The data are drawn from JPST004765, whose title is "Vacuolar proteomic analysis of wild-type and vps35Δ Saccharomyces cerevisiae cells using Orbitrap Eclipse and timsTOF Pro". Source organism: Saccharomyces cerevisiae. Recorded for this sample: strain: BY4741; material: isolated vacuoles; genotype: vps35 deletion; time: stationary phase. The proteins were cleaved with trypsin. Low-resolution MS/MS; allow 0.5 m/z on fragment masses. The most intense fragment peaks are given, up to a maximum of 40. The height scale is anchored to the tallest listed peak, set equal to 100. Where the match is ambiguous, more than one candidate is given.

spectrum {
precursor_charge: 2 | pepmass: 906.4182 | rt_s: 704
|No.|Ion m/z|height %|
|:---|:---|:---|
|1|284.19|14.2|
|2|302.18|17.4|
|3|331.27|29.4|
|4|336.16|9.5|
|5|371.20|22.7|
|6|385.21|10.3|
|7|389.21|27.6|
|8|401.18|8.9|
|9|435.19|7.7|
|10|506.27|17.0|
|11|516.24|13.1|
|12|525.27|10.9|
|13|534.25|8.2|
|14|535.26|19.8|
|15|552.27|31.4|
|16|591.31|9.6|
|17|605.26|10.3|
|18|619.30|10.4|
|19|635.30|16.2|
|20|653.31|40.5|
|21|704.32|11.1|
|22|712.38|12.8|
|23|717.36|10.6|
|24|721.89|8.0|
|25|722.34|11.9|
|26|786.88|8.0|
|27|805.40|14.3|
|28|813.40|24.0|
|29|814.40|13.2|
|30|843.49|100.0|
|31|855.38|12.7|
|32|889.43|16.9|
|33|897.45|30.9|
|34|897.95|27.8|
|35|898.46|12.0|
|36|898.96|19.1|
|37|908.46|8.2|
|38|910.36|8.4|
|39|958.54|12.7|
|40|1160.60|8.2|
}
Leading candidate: SVDSYTSDNPDSNVIAK
Assignment confidence: 99%
Competing matches: -
Chemical formula: C75H118N20O32; Calculated monoisotopic mass: 1810.8221 Da; Precursor error: -0.1 ppm; Intensity explained: 57%; Backbone bonds with an ion: 8 of 16; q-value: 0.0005; Organism: Saccharomyces cerevisiae; Observed mass: 1810.822 Da; Specificity: one end was not made by the enzyme
Assignments: 284.19 = b3-H2O, 302.18 = b3, 331.27 = y3, 371.20 = b4-H2O, 389.21 = b4, 534.25 = b5-H2O, 552.27 = b5, 635.30 = b6-H2O, 653.31 = b6, 712.38 = a7 or y13^2, 722.34 = b7-H2O, 813.40 = y15^2, 843.49 = y8, 855.38 = b8, 897.45 = parent-H2O^2